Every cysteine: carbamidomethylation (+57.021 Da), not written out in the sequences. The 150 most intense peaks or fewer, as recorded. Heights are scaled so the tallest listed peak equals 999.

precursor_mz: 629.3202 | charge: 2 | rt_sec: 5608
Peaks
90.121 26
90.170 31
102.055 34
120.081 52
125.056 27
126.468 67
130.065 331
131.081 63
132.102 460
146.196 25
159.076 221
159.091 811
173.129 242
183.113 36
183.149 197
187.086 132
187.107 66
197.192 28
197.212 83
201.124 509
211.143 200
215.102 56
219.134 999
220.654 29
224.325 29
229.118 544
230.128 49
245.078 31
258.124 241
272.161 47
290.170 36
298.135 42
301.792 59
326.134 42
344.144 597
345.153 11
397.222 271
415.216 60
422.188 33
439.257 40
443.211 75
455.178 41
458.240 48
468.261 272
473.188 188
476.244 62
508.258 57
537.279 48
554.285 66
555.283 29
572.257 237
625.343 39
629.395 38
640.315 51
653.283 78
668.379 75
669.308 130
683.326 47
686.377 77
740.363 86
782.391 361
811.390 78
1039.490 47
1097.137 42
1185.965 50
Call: VEDVEPIWASL
Estimated probability: 99%
Other possibilities: none close
Theoretical neutral mass: 1256.6289 Da
Source protein: Large ribosomal subunit protein P1 (SMACR_05520, A0A8S8ZTY9)
Neutral mass: 1256.626 Da
Peptide ends: one end was not made by the enzyme
What each peak is: 219.13 y2, 159.09 W immonium, 344.14 b3, 229.12 b2, 201.12 a2, 132.10 y1, 782.39 b7, 468.26 internal-PIWA, 397.22 internal-PIW, 258.12 internal-WA, 572.26 b5, 159.08 internal-AS, 211.14 internal-PI, 183.15 internal-PI-CO, 473.19 internal-EDVE, 669.31 b6, 686.38 y6, 668.38 y6-H2O, 443.21 b4, 187.11 internal-DV-CO, 131.08 internal-AS-CO, 476.24 y4, 415.22 a4, 215.10 internal-DV, 230.13 internal-WA-CO, 458.24 y4-H2O, 272.16 y3-H2O, 1039.49 b9, 326.13 b3-H2O, 290.17 y3, 102.06 E immonium, 245.08 internal-ED, 345.15 internal-WAS

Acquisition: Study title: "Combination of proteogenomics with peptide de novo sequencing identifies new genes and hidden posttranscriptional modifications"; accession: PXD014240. The sample comes from Sordaria macrospora. Experimental condition: strain: R19027 (wild type); genotype: wild type; genome: PRJNA391581; material: mycelium; time: 7 days; medium: BMM liquid medium; method: trypsin digestion, pH 8. Proteolysis: trypsin.